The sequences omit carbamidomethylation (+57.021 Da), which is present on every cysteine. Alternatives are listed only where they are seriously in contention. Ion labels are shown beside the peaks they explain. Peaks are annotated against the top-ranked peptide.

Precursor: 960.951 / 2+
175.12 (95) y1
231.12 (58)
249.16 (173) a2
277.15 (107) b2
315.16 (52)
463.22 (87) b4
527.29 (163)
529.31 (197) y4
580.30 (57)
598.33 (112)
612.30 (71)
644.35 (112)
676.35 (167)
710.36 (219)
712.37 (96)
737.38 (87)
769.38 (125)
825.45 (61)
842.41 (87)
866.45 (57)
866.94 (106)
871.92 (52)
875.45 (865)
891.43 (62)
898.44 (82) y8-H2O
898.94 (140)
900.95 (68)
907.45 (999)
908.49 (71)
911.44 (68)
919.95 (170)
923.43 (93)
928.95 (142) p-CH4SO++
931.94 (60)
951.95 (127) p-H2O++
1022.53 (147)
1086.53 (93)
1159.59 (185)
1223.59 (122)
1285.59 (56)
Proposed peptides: {"YIADKH(ox)NM(ox)LGGCPKER": "15%", "YIADKHNM(ox)LGGCP(ox)KER": "10%"}
Neutral mass: 1919.887 Da

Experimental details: The sample comes from Mus musculus. Sample conditions: material: neutrophils; treatment: fMLP; bait GST-Rac1-G15A; extract: GST-Rac1-G15A pull-down, high-pH reversed-phase fractions. The digesting enzyme was trypsin. Mass spectrometer: Orbitrap Fusion Lumos. Fragmentation method: HCD.